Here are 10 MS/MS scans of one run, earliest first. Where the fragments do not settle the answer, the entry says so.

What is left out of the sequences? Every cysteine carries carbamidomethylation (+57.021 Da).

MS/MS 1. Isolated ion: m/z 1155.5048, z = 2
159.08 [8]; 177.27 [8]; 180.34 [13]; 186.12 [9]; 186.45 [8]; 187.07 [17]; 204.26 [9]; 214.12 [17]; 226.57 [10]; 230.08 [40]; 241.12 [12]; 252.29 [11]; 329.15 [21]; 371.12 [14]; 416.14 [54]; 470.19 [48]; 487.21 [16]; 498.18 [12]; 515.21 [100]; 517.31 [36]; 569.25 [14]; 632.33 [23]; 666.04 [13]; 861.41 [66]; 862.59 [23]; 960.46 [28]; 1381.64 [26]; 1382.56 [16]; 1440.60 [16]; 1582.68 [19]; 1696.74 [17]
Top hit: ADDNVVDAEYEEVNDDQNKK - 0.90
PTMs: none
Monoisotopic mass: 2308.9931 Da
Annotation: 517.31 is y4 | 632.33 is y5 | 861.41 is y7 | 960.46 is y8 | 1381.64 is y11 | 1696.74 is y14 | 187.07 is b2 | 416.14 is b4 | 515.21 is b5 | 498.18 is b5-NH3 | 159.08 is a2 | 487.21 is a5 | 186.12 is internal NV-CO | 214.12 is internal NV | 230.08 is internal DN | 329.15 is internal DNV

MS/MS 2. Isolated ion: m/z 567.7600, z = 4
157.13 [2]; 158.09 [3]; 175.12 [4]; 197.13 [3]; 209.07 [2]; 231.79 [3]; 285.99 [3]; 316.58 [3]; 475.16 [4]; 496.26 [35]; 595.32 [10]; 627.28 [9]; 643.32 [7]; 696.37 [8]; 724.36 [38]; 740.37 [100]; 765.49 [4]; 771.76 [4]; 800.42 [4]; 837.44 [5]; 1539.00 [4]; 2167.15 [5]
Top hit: EEVRVEICSECHPFYTGR - 0.90
PTMs: only the fixed ones
Monoisotopic mass: 2267.0099 Da
Annotation: 175.12 is y1 | 496.26 is y4 | 643.32 is y5 | 740.37 is y6 | 627.28 is y10++ | 158.09 is y1-NH3 | 595.32 is b5-H2O | 724.36 is b6-H2O | 837.44 is b7-H2O

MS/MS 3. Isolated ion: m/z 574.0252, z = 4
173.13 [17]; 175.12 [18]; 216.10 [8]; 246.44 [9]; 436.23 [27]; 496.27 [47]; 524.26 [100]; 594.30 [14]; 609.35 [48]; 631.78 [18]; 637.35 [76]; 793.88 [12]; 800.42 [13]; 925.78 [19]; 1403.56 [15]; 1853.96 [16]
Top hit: RYGFIYVDRDNEGNGTFNR - 0.90
PTMs: none
Monoisotopic mass: 2292.0672 Da
Annotation: 175.12 is y1 | 436.23 is y3 | 594.30 is y5 | 524.26 is b4 | 637.35 is b5 | 800.42 is b6 | 631.78 is y11-NH3++ | 496.27 is a4 | 609.35 is a5

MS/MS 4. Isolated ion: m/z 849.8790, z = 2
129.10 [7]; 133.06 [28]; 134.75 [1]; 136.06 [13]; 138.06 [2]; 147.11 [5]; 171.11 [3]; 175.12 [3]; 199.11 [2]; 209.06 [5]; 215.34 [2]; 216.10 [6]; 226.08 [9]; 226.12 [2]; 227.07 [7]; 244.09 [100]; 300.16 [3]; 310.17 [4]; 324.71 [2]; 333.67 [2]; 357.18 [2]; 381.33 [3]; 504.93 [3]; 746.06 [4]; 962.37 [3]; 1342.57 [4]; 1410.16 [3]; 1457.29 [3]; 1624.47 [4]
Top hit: DQLPTEDEQFDAYK - 0.90
PTMs: none
Monoisotopic mass: 1697.7421 Da
Annotation: 147.11 is y1 | 310.17 is y2 | 1342.57 is y11 | 244.09 is b2 | 357.18 is b3 | 129.10 is y1-H2O | 226.08 is b2-H2O | 227.07 is b2-NH3 | 216.10 is a2 | 171.11 is internal PT-CO | 199.11 is internal PT

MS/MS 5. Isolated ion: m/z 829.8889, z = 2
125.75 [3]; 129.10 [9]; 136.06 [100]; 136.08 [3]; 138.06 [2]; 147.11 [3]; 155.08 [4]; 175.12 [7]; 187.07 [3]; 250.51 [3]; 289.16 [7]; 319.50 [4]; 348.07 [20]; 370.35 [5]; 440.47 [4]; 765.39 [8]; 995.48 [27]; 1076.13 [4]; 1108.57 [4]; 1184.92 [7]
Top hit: ASGTSM[+15.9949]ITETVFENR - 0.90
PTMs: oxidation on M6
Monoisotopic mass: 1657.7618 Da
Annotation: 175.12 is y1 | 289.16 is y2 | 765.39 is y6 | 995.48 is y8 | 1108.57 is y9

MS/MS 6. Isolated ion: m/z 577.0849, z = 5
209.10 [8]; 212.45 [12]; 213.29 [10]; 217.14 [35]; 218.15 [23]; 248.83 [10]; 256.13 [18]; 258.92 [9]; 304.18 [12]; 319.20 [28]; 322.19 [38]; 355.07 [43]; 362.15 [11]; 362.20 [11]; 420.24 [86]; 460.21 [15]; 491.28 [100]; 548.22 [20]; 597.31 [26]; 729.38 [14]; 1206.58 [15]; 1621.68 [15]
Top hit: AIHAGFTSVMIDASHHPFEENVATTAK - 0.90
PTMs: none
Monoisotopic mass: 2880.3865 Da
Annotation: 218.15 is y2 | 319.20 is y3 | 420.24 is y4 | 491.28 is y5 | 322.19 is b3 | 597.31 is b6 | 304.18 is b3-H2O | 209.10 is internal HA

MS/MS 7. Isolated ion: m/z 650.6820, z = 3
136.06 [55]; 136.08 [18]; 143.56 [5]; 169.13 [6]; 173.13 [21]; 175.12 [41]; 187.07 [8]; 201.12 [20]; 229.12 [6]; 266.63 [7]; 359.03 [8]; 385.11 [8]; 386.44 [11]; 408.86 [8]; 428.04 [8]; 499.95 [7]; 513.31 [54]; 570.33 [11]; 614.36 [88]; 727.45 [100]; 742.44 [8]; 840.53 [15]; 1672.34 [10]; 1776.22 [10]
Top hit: QADQGPVEGEVILTPIQR - 0.90
PTMs: none
Monoisotopic mass: 1949.0218 Da
Annotation: 175.12 is y1 | 513.31 is y4 | 614.36 is y5 | 727.45 is y6 | 840.53 is y7 | 187.07 is internal AD | 201.12 is internal VE-CO | 229.12 is internal VE

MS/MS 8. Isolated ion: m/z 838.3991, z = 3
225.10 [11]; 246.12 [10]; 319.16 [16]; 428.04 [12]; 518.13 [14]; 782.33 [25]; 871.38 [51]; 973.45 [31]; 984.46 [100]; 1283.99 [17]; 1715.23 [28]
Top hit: SHVCTNTAIIGVDTAGCFAEYVK - 0.60
Annotation: 973.45 is y8 | 225.10 is b2 | 871.38 is b8 | 984.46 is b9 | 782.33 is b7-H2O

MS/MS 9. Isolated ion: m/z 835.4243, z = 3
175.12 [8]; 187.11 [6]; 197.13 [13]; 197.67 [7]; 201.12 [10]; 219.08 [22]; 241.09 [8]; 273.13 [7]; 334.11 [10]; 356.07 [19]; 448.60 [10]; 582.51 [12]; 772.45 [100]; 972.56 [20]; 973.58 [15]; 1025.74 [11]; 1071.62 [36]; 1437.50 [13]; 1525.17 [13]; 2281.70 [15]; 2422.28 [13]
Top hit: M[+15.9949]ADPTIVEEVM[+15.9949]NAVSIPVMAKAR - 0.90
PTMs: oxidation on M1 and oxidation on M11
Monoisotopic mass: 2503.2485 Da
Annotation: 175.12 is y1 | 772.45 is y7 | 972.56 is y9 | 1071.62 is y10 | 219.08 is b2 | 334.11 is b3 | 187.11 is internal VS | 197.13 is internal PV | 201.12 is internal SI

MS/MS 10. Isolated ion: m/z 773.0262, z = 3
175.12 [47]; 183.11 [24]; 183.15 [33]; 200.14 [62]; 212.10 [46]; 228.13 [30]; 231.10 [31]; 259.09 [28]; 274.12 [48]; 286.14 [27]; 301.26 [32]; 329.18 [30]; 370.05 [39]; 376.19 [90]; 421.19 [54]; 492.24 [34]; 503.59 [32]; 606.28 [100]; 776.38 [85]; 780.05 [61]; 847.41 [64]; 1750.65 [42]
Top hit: NLTNYVSWFSEEAGLTENDK - 0.90
PTMs: none
Monoisotopic mass: 2316.0546 Da
Annotation: 376.19 is y3 | 776.38 is y7 | 847.41 is y8 | 228.13 is b2 | 329.18 is b3 | 606.28 is b5 | 200.14 is a2 | 231.10 is internal TE | 274.12 is internal SW | 421.19 is internal SWF

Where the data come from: Proteomics-type runs of Bacillus samples. Sample details: organism: Bacillus sp. Proteins were digested with trypsin.